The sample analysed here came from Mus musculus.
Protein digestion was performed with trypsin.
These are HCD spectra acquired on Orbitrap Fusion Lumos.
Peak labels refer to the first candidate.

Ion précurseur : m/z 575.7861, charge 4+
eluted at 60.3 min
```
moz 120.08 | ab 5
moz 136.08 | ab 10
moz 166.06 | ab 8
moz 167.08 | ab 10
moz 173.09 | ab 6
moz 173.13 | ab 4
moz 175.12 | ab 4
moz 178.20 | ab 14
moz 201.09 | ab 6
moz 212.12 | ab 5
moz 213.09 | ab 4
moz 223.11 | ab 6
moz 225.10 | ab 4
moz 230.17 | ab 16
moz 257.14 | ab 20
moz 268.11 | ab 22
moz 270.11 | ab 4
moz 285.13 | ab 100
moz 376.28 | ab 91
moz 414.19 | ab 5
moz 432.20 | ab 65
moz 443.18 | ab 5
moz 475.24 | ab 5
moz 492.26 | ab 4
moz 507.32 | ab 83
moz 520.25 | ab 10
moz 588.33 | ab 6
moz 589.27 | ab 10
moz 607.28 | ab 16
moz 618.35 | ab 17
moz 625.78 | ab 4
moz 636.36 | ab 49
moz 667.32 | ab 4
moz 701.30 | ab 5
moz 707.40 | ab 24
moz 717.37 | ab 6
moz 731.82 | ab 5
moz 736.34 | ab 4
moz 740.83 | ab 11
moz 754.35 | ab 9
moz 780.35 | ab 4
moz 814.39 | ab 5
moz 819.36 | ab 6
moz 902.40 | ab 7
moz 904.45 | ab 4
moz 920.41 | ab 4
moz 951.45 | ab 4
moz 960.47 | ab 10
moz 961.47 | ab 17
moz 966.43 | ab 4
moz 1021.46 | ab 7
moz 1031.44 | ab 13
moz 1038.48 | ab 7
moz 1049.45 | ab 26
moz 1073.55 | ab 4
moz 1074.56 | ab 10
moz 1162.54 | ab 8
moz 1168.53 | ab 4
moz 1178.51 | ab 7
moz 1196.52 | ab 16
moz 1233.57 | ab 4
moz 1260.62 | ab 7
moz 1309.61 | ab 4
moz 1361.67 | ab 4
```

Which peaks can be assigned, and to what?
y1 376.28
y2 507.32
y3 636.36
y4 707.40
b2 285.13
b3 432.20
b6 701.30
b7 814.39
b8 951.45
b9 1038.48
b11++ 625.78
b13++ 740.83
y3-H2O 618.35
b3-H2O 414.19
b13-H2O++ 731.82
a2 257.14
internal AE-CO 173.09
internal AE 201.09
internal PD 213.09
internal HS 225.10
internal PGD 270.11
internal PDTE 443.18
internal PGDIH 520.25
internal PGDIHS 607.28
F immonium 120.08
whole tag 230.17

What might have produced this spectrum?
FHFPGDIHSPDTELAEMK(tmt)
Estimated probability: 99%
Competing matches: none

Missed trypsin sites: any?
Zero missed sites.

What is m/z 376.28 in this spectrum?
m/z 376.28 corresponds to y1, i.e. the last residue (K), charge 1+.